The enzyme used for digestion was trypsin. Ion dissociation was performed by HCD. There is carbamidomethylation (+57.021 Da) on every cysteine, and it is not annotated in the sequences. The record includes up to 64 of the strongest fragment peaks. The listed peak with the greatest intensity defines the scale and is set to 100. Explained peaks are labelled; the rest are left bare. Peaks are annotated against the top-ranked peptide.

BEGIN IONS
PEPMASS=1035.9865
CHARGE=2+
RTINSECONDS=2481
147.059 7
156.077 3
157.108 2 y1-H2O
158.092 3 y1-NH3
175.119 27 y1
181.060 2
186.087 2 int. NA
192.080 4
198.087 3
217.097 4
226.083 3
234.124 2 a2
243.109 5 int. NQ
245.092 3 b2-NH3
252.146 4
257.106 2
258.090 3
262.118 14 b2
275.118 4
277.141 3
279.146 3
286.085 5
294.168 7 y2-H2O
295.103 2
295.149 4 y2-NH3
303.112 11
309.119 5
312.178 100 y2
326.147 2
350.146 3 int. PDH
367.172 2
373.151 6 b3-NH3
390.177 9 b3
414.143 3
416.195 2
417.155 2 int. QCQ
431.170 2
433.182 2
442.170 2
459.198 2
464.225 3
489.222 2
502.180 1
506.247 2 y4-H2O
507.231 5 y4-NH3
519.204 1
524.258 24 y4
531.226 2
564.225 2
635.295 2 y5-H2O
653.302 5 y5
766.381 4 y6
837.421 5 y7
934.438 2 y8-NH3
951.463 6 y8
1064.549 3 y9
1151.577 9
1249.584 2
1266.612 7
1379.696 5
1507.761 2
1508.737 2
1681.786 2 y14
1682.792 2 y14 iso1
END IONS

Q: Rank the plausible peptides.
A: FNQCQLDTINALEPDHR
Confidence: 99%
Alternatives: none close

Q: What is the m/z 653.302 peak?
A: What appears at m/z 653.302 is y5, namely the last 5 residues (EPDHR), charge 1+.

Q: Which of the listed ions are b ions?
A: b2 and b3.

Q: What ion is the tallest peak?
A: For m/z 312.178, the assignment is y2: the last 2 residues (HR), charge 1+.

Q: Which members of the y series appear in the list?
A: y1, y2, y4, y5, y6, y7, y8, y9 and y14.